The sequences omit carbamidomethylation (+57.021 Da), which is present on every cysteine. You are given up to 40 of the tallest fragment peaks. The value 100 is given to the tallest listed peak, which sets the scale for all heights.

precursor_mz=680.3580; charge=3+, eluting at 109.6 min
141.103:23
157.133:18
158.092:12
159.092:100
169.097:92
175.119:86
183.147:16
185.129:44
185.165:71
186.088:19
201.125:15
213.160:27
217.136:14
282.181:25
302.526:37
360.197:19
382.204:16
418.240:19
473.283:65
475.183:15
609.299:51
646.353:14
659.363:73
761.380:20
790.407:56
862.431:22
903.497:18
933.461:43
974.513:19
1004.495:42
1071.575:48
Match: MGLPVGQEGVPAIMWLNAR [fairly confident]
Modifications: none | Precursor mass error: +1.4 ppm | Share of listed intensity explained: 63% | Backbone bonds with an ion: 8 of 18 | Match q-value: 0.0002 | Measured neutral mass: 2038.052 Da | Residues the ladder does not order: M1-V10, N17-A18
Matched peaks: 159.092 -> immonium W | 169.097 -> int. PA | 175.119 -> y1 | 659.363 -> y5 | 473.283 -> y4 | 790.407 -> y6 | 1071.575 -> y9 | 185.129 -> int. AI | 282.181 -> int. PAI | 141.103 -> int. PA-CO | 974.513 -> y8 | 186.088 -> int. GQ | 360.197 -> y3 | 903.497 -> y7 | 157.133 -> int. AI-CO | 158.092 -> y1-NH3

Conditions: Taxonomy: Microbacterium sp. Conditions of this sample: strain: HG3. Cleavage enzyme: trypsin. MS/MS acquired on Q Exactive HF.